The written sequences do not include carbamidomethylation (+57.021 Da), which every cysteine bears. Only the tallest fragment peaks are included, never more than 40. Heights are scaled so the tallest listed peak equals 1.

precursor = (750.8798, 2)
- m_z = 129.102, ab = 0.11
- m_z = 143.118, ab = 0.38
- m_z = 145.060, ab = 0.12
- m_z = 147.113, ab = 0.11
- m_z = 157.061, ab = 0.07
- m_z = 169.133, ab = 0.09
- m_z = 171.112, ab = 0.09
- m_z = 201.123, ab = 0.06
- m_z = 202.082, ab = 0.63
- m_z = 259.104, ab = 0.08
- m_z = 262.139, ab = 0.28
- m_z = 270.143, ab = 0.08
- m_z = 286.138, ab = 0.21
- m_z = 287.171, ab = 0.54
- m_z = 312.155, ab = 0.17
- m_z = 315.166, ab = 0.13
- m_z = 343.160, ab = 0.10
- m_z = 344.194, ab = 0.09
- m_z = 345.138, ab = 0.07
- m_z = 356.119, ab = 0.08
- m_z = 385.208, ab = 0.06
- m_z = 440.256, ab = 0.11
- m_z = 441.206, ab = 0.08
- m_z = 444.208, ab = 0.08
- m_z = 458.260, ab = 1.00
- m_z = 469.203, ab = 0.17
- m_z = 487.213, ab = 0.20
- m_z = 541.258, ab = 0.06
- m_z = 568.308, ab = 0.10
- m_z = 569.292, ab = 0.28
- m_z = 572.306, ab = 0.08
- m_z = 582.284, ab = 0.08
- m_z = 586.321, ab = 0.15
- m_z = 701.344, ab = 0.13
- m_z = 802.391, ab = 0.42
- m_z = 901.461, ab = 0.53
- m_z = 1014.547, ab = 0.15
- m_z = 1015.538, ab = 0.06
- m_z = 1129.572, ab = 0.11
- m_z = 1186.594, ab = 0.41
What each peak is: 147.113 = y1 +K, 262.139 = y2 +D, 458.260 = y4 +PV, 586.321 = y5 +Q, 701.344 = y6 +D, 802.391 = y7 +T, 901.461 = y8 +V, 1014.547 = y9 +I, 1129.572 = y10 +D, 1186.594 = y11 +G, 145.060 = b2 +SG, 202.082 = b3 +G, 315.166 = b4 +I, 487.213 = b6 +GD, 129.102 = y1-H2O, 568.308 = y5-H2O, 569.292 = y5-NH3, 469.203 = b6-H2O, 582.284 = b7-H2O, 287.171 = a4, 143.118 = internal GI-CO, 171.112 = internal GI, 201.123 = internal VT, 286.138 = internal IGD, 312.155 = internal PVD, 343.160 = internal GIGD, 345.138 = internal TDQ, 385.208 = internal GDIV, 444.208 = internal VTDQ
Putative IDs: {"SGGIGDIVTDQPVDK": "near certain, 99%"}
Chemical formula: C63H105N17O25
Theoretical neutral mass: 1499.7468 Da
Share of listed intensity explained: 89%
Order not shown by the fragments: S1-G2, P12-V13

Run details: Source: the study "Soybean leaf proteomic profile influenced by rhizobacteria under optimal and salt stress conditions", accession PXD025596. Organism of origin: Glycine max. Conditions of this sample: material: leaf; setting: growth chamber, vermiculite; time: 28 days after planting. Proteins were proteolysed with trypsin. Instrument | Q Exactive HF.